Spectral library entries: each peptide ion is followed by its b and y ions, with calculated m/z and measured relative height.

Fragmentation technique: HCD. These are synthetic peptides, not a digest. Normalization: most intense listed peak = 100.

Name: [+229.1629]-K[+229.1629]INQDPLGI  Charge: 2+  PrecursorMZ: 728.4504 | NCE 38
189.12;1[y2]  302.21;1[y3]  399.26;6[y4]  471.81;5[b4++]  529.32;100[b5++]  577.85;13[b6++]
587.43;6[b1]  634.39;8[b7++]  662.90;5[b8++]  700.51;1[b2]  814.56;3[b3]  942.61;2[b4]
1057.64;9[b5]

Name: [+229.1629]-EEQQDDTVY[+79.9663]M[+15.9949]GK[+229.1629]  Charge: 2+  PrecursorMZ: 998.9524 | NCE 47
359.21;100[b1]  376.28;25[y1]  433.30;47[y2]  488.26;83[b2]  616.31;44[b3]  744.37;19[b4]
859.40;37[b5]  974.43;58[b6]  1075.47;15[b7]  1174.54;8[b8]

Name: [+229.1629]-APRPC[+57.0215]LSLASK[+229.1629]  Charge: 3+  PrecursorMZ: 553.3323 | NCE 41
277.68;24[b3++]  301.21;69[b1]  326.21;16[b4++]  376.28;60[y1]  398.26;2[b2]  406.23;7[b5++]
462.77;5[b6++]  463.31;83[y2]  506.28;23[b7++]  534.34;100[y3]  552.82;7[y8++]  554.36;6[b3]
562.83;22[b8++]  598.34;25[b9++]  641.86;10[b10++]  647.43;37[y4]  679.39;37[y10++]  734.46;59[y5]
847.55;20[y6]  924.53;4[b6]  1007.58;7[y7]  1011.56;12[b7]  1104.63;27[y8]  1124.64;10[b8]
1195.68;13[b9]  1282.71;7[b10]

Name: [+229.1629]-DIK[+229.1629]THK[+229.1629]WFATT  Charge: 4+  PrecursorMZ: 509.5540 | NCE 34
120.07;17[y1]  221.11;14[y2]  345.20;7[b1]  351.89;23[b5+++]  408.27;10[b3++]  458.80;26[b4++]
470.97;100[b6+++]  527.33;6[b5++]  533.00;25[b7+++]  582.02;30[b8+++]  605.70;23[b9+++]  639.38;3[b10+++]

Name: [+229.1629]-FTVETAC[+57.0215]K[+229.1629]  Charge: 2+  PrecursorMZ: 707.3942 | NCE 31
376.28;24[y1]  377.24;70[b1]  478.29;52[b2]  536.31;35[y2]  577.35;42[b3]  607.34;39[y3]
706.40;75[b4]  708.39;87[y4]  807.45;36[b5]  837.43;74[y5]  878.48;31[b6]  936.50;34[y6]
1037.55;100[y7]